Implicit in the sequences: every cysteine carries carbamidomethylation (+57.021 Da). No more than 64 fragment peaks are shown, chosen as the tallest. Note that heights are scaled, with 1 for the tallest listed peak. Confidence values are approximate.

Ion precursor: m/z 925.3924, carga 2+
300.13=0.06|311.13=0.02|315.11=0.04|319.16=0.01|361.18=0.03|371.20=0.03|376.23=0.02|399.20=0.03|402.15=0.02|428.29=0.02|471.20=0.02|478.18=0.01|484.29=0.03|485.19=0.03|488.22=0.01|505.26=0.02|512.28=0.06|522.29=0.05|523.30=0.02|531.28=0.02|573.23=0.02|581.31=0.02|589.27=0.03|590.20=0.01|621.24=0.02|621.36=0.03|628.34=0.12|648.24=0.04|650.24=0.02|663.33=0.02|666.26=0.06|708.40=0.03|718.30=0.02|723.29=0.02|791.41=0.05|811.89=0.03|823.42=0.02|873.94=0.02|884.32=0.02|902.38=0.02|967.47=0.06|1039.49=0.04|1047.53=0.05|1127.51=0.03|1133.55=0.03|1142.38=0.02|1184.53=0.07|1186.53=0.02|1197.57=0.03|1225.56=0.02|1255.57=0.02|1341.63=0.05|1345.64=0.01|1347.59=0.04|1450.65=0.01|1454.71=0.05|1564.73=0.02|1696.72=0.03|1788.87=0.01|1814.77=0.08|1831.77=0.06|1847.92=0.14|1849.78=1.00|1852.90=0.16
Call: GPCSTYGCGSDSVFEVK (99%)
Elemental formula: C77H116N20O29S2
Calculated mass: 1848.7659 Da
Mass error: +2.4 ppm
Matched intensity: 48%
Taxon: Homo sapiens
Residues whose order the peaks leave open: G1-C3, G9-S10, F14-K17
Explained peaks:
* 315.11 = b3+
* 402.15 = b4+
* 485.19 = b5-H2O+
* 505.26 = y4-NH3+
* 522.29 = y4+
* 621.36 = y5+
* 648.24 = b6-H2O+
* 666.26 = b6+
* 708.40 = y6+
* 823.42 = y7+
* 967.47 = y9+
* 1127.51 = y10+
* 1142.38 = b11+
* 1184.53 = y11+
* 1347.59 = y12+
* 1849.78 = precursor+

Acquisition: Sampled organism(s): Homo sapiens. The sample was digested using trypsin. Spectrometer: timsTOF Pro. Processing: isotope clusters collapsed and converted to charge 1; other peaks left as measured.